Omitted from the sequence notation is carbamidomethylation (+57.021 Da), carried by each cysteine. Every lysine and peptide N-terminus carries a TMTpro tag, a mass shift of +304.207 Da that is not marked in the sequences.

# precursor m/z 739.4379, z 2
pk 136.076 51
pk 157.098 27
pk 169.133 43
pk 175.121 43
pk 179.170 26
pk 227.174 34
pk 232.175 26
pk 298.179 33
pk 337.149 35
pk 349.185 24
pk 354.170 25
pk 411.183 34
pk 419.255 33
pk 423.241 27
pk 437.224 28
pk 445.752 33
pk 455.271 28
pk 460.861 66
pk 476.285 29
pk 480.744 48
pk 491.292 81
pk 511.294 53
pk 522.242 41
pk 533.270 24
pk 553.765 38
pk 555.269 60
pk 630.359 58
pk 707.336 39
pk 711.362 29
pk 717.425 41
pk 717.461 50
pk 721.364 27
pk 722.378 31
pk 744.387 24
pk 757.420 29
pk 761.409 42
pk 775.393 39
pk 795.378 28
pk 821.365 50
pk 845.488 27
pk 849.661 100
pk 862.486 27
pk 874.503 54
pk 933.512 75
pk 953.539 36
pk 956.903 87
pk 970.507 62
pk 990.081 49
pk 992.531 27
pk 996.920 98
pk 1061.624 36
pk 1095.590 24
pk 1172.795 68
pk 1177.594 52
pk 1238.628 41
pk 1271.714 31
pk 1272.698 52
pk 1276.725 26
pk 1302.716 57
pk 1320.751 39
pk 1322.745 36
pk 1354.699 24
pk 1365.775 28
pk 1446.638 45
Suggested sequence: WLLSPSTTLR (90%)
Mods: only the fixed ones
Monoisotopic mass: 1476.8625 Da
Backbone bonds with an ion: 4 of 9
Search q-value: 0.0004
Species: Homo sapiens
Peak annotations:
| m/z | ion |
|---|---|
| 175.121 | y1 |
| 491.292 | b1 |
| 717.461 | b3 |
| 744.387 | y7-NH3 |
| 761.409 | y7 |
| 874.503 | y8 |

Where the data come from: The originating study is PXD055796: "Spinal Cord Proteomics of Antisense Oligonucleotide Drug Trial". The sample derives from Homo sapiens. Enzyme used for proteolysis: trypsin. Peptides were fragmented with HCD and the spectra were recorded on Orbitrap Astral.